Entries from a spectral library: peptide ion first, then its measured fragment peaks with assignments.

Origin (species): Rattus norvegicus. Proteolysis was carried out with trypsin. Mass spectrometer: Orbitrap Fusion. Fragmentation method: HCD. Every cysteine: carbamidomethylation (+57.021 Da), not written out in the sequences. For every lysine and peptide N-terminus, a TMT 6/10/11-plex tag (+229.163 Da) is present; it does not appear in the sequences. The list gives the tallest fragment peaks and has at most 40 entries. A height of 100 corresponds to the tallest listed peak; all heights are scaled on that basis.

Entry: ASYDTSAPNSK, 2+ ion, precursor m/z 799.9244
173.149	6
186.153	7
188.160	11
212.103	5 internal PN
223.108	4
230.170	100 intact tag
248.181	4
273.212	19 a1
279.098	3 internal YD
299.135	4 internal PNS
301.208	31 b1
313.243	3
360.245	11 a2
376.277	17 y1
388.240	28 b2
463.308	19 y2
516.278	6
519.288	4
523.308	12 a3
551.303	9 b3
560.326	4 y3-17
577.352	8 y3
657.376	4 y4-17
666.331	51 b4
674.404	65 y4
739.380	3 a5
745.440	13 y5
749.369	4 b5-18
767.379	19 b5
826.415	9 a6
832.473	10 y6
836.399	11 b6-18
854.411	28 b6
897.452	9 a7
907.436	7 b7-18
925.446	16 b7
933.521	10 y7
1048.546	5 y8
1298.646	3 y10
1441.717	4
Assignment confidence: 99%

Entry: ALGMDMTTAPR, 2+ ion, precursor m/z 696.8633
140.082	14
158.092	13 y1-17
173.149	6
175.119	22 y1
185.092	7
188.160	11
212.139	12
230.170	97 intact tag
247.074	7 internal MD
255.145	60 y2-17
272.172	23 y2
273.212	30 a1
301.207	54 b1
304.096	10 internal GMD
326.182	10 y3-17
330.112	6
343.209	11 y3
372.245	6
386.297	9 a2
414.292	15 b2
417.180	13 internal LGMD
444.256	7 y4
471.313	28 b3
545.304	6 y5
574.359	9 a4
602.353	16 b4
632.318	11
676.344	43 y6
717.380	100 b5
848.420	21 b6
931.457	8 b7-18
949.468	10 b7
979.432	12 y9
1032.504	6 b8-18
1092.517	11 y10
1163.552	7
1234.591	10
1235.589	15
1237.602	7
1238.597	14
Assignment confidence: 99%

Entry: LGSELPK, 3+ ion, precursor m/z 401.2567
173.149	3
176.159	3
188.159	4
199.071	4
229.167	3
230.170	69 intact tag
230.176	4
237.168	27 y2^2+
248.180	2
255.174	2
273.212	2
287.191	8
315.203	2
315.259	15 a1
331.254	3
343.254	22 b1
344.213	2
345.197	4
359.249	3 y1-17
372.281	12 a2
373.240	2
375.273	3
376.276	97 y1
386.260	2
418.995	6
457.297	3
459.313	34 a3
469.297	21 b3-18
472.326	3
473.328	100 y2
487.308	61 b3
509.340	3
537.334	4
570.345	6
586.340	2
587.352	3
588.355	83 a4
598.340	7 b4-18
616.350	69 b4
701.439	4
Assignment confidence: 90%

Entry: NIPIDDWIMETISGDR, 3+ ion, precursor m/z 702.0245
120.081	47
159.092	78 immonium W
166.086	15
175.119	33 y1
229.118	10 internal ID
230.170	58 intact tag
326.171	11 internal PID
344.214	41 b1
376.277	55
401.287	12
429.303	27 a2
434.200	23 y4
442.324	19
457.298	86 b2
458.282	15
491.303	21
526.297	20
541.393	31
547.284	12 y5
583.810	82
592.351	32
627.330	16
640.352	42
648.332	29 y6
654.477	31
667.435	12 b4
691.420	13
696.894	16
754.407	96
756.373	32
777.374	27 y7
782.462	22 b5
818.929	52
847.503	14
897.489	100 b6
908.415	56 y8
962.533	11
1021.500	12 y9
1055.572	11 a7
1083.568	25 b7
Assignment confidence: 99%

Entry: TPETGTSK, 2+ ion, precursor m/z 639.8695
173.149	9
175.119	5
175.156	3
176.159	11
186.153	7
188.159	11
199.107	9 internal PE-28
227.102	10 internal PE
230.170	100 intact tag
230.177	5
248.180	6
259.197	6
287.191	16
303.223	38 a1
328.150	3 internal PET
331.218	39 b1
376.276	17 y1
463.308	17 y2
529.318	5 a3
557.313	9 b3
564.356	7 y3
565.297	3
617.857	6
621.378	17 y4
658.362	4 b4
722.425	20 y5
790.394	3
791.391	4
794.401	3
833.455	4 y6-18
851.468	8 y6
904.493	4
921.477	3
930.509	6 y7-18
948.520	44 y7
1049.570	5
1077.576	3
1120.607	14
1123.617	5
1124.612	8
Assignment confidence: 99%

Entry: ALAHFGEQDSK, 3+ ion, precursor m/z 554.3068
120.080	22 immonium F
175.119	3
205.097	3 internal FG
230.170	19 intact tag
248.180	3
257.139	2 internal HF-28
273.212	3 a1
285.134	2 internal HF
289.703	3
297.700	10
301.207	11 b1
311.697	32 b4^2+
334.140	2 internal FGE
344.695	3 y4-18^2+
371.234	4
373.256	2
376.276	11 y1
385.232	4 b5^2+
386.297	5 a2
413.742	12 b6^2+
414.291	32 b2
431.318	2
457.334	8 a3
463.308	32 y2
464.265	5
478.263	6 b7^2+
484.325	4
485.328	100 b3
578.335	20 y3
594.393	12 a4
599.806	2 b9^2+
622.387	21 b4
645.338	7
689.367	8 y4-17
706.393	11 y4
835.436	5 y5
875.430	3 y6-17
892.456	16 y6
959.477	2
1039.525	6 y7
Assignment confidence: 99%